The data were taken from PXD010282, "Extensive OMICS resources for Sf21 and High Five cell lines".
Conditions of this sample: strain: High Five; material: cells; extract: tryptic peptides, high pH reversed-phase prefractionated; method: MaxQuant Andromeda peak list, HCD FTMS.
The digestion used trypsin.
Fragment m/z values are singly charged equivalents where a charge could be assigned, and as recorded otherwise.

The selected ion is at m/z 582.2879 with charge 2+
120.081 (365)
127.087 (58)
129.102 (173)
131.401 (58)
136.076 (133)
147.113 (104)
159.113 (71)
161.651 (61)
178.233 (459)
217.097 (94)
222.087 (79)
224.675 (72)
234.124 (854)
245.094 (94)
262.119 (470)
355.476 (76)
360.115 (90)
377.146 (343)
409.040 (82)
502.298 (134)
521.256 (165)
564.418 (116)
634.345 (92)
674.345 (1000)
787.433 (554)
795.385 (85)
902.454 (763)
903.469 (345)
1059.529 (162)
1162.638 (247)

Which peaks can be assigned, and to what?
120.08 = imm F; 129.10 = y1-18; 147.11 = y1; 234.12 = a2; 245.09 = b2-17; 262.12 = b2; 360.12 = b3-17; 377.15 = b3; 502.30 = y4; 674.35 = y6; 787.43 = y7; 902.45 = y8

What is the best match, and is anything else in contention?
NFDIGDNQLK, very strong

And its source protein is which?
Leucine-rich repeat-containing protein 47-like (LOC113495731, A0A7E5VQ37, Trichoplusia ni), residues 185 to 194.

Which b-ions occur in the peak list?
b2 and b3.

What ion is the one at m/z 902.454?
The peak at m/z 902.454 belongs to y8, i.e. the last 8 residues (DIGDNQLK), charge 1+.

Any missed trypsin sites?
It has none.